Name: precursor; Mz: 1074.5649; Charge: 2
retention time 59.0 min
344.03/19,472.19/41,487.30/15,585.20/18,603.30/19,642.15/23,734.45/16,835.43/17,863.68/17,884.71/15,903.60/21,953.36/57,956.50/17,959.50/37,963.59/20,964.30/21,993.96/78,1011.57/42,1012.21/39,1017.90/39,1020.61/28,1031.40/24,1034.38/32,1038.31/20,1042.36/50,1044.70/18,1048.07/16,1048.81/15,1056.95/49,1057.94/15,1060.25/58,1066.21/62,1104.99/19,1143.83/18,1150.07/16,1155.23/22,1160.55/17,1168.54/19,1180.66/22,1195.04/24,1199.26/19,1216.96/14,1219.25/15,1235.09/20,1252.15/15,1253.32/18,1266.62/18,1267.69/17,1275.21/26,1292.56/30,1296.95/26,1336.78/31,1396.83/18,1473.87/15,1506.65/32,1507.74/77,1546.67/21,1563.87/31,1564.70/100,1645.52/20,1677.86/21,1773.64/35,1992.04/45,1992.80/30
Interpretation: (tmt)-NQIGPGC(cam)QTQTMVQK(tmt) - 99%
Modifications: a TMT 6/10/11-plex tag on the N-terminus, carbamidomethylation on C7 and a TMT 6/10/11-plex tag on K15 | Molecular formula: C84[13C]8H156N24[15N]2O28S2 | Precursor error: -3.7 ppm | Bond coverage: 9 of 14 | Source protein: Pleckstrin homology-like domain family B member 1 (PHLDB1, Q86UU1) | Protein positions: 7-21 | Species: Homo sapiens
Ions assigned:
603.30: y3
734.45: y4
835.43: y5
963.59: y6
1506.65: y11
1563.87: y12
344.03: b1
472.19: b2
585.20: b3
642.15: b4
956.50: b7
487.30: y2-17
1546.67: y12-17
1168.54: b9-17

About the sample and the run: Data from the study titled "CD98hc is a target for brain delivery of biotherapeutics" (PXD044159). This sample is of Homo sapiens origin. The protease used was trypsin. Note that the data were acquired on Orbitrap Fusion with CID fragmentation. Fragment m/z values are accurate only to about 0.5.